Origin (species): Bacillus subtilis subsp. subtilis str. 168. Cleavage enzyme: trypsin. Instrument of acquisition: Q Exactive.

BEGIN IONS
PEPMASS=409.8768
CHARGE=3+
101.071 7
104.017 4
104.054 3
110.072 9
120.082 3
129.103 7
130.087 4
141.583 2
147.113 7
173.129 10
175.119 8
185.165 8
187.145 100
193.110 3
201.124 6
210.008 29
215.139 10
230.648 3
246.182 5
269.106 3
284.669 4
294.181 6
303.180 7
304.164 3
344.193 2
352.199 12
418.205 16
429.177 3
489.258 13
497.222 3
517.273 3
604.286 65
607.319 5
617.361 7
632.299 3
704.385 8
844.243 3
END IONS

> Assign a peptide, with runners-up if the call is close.
TIHMIDVNER
ID confidence: 99%

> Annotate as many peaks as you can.
y(1) (175.12) | y(2) (304.16) | y(3) (418.21) | y(4) (517.27) | y(5) (632.30) | b(2) (215.14) | b(3) (352.20) | a(2) (187.15) | internal-HM (269.11) | internal-HMID (497.22) | Imm-M (104.05) | Imm-H (110.07)

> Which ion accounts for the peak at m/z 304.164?
You are looking at y(2) at m/z 304.164, which corresponds to the last 2 residues (ER), charge 1+.

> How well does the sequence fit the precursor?
From the calculated m/z, 409.8765, an error of +0.7 ppm follows.

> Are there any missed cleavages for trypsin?
No missed cleavages.

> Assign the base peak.
The peak at m/z 187.145 belongs to a(2), i.e. the first 2 residues (TI), charge 1+, minus CO.